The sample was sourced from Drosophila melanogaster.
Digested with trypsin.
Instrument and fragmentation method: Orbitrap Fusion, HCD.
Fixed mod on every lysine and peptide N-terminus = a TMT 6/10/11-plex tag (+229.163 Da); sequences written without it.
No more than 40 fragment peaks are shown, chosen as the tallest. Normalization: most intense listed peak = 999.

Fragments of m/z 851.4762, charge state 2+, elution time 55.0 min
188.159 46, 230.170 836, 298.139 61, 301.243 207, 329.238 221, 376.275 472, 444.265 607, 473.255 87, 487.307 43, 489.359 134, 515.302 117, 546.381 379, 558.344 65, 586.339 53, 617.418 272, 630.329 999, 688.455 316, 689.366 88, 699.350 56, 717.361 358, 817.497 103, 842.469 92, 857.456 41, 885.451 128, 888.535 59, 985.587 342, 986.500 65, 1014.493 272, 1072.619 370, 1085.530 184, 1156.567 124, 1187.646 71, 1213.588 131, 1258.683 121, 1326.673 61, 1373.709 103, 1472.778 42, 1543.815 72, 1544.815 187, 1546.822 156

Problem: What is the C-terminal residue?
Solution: Residue: lysine (K).

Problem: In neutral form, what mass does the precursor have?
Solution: 1700.938 Da, i.e. (m/z − 1.00728) × 2.

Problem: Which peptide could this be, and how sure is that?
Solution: VDADSPAEAAGLK
Confidence in the match: 0.99

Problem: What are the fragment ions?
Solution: whole tag (230.170), int. PAE (298.139), a1 (301.243), b1 (329.238), y1 (376.275), b2 (444.265), a3 (487.307), y2 (489.359), b3 (515.302), y3 (546.381), y4 (617.418), b4 (630.329), y5 (688.455), a5 (689.366), b5-H2O (699.350), b5 (717.361), y6 (817.497), precursor-H2O++ (842.469), a7 (857.456), b7 (885.451), y7 (888.535), y8 (985.587), a8 (986.500), b8 (1014.493), y9 (1072.619), b9 (1085.530), b10 (1156.567), y10 (1187.646), b11 (1213.588), y11 (1258.683), b12 (1326.673), y12 (1373.709)

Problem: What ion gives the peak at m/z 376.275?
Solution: The peak at m/z 376.275 is assigned to y1, which represents the last residue (K), charge 1+.

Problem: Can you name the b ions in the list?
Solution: b1, b2, b3, b4, b5, b7, b8, b9, b10, b11 and b12.

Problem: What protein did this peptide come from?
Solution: GH04176p (Sip1, Q7K5M6), residues 52 to 64.

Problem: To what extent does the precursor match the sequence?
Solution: Referenced to the computed m/z of 851.4748, the error is +1.6 ppm.